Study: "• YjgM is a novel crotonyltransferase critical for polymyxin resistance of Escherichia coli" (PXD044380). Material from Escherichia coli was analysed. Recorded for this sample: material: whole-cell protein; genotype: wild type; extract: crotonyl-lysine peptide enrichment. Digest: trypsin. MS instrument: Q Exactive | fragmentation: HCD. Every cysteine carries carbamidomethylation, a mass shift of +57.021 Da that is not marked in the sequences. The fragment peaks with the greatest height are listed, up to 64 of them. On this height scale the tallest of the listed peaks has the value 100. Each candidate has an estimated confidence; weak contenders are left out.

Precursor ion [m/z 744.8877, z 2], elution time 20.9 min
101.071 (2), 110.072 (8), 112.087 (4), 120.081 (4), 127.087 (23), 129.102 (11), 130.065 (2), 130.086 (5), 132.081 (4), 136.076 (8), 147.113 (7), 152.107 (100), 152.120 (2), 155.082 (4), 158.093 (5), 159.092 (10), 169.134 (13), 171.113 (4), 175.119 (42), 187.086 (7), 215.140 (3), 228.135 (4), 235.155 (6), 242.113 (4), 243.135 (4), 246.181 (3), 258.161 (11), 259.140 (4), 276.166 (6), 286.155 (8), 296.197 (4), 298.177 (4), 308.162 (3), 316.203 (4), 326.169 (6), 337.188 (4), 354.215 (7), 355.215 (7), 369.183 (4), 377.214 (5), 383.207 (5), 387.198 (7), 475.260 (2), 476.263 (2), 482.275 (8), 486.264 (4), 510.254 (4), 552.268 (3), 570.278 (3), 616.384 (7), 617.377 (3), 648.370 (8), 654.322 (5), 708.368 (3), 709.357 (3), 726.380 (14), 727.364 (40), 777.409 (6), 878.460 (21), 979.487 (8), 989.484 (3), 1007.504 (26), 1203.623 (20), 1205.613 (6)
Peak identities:
y1 +R: 175.119
y2 +T: 276.166
y3 +T: 377.214
y6 +SAL: 648.370
y7 +E: 777.409
y8 +T: 878.460
y9 +E: 1007.504
y10 +K[Crotonyl]: 1203.623
b2 +VW: 286.155
b3 +K[Crotonyl]: 482.275
y1-NH3: 158.093
y2-NH3: 259.140
y9-H2O: 989.484
a2: 258.161
imm. R-NH3: 112.087
imm. W: 159.092
Peptide: VWK[Crotonyl]ETESALTTR (almost certain, 99%)
Formula: C66H105N17O22
Monoisotopic mass: 1487.7620 Da
Matched intensity: 32%
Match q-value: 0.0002
Protein match: Multifunctional CCA protein (cca, P06961)
Species: Escherichia coli
Precursor neutral mass: 1487.761 Da